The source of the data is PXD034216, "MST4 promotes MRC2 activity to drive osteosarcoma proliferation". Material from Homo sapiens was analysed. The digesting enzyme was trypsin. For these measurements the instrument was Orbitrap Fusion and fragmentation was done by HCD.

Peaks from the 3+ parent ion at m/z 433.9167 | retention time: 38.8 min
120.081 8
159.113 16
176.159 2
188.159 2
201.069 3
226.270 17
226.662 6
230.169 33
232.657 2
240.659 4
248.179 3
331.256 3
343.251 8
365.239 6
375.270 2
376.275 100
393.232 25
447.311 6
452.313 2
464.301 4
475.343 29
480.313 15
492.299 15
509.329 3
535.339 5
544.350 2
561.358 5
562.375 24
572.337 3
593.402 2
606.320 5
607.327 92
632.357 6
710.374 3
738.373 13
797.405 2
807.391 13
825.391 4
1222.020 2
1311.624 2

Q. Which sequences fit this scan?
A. [TMT6plex]-YVDMSVK[TMT6plex], near certain

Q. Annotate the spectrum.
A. 230.169 intact tag, 365.239 a1, 376.275 y1, 393.232 b1, 464.301 a2, 475.343 y2, 492.299 b2, 562.375 y3, 607.327 b3, 710.374 a4, 738.373 b4, 797.405 a5, 807.391 b5-H2O, 825.391 b5